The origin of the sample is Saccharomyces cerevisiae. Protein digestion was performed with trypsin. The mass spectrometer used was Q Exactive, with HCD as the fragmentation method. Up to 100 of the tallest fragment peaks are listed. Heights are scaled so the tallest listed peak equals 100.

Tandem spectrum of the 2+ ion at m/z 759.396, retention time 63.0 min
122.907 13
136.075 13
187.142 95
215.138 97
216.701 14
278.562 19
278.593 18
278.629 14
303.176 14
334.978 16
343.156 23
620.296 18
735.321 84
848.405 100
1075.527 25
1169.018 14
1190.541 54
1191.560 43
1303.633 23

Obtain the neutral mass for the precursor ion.
Mass (neutral) 1516.777 Da, computed as (m/z − 1.00728) × 2.

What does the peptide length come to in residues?
13 amino acid residues.

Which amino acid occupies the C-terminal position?
R (arginine).

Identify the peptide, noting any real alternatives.
TLIDNLIDTSEQR
Assignment confidence: high
Alternative assignments: none

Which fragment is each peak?
y7 (848.41) | b2 (215.14) | a2 (187.14) | y6 (735.32) | y9 (1075.53) | y11 (1303.63) | int IDN (343.16) | y5 (620.30) | y2 (303.18)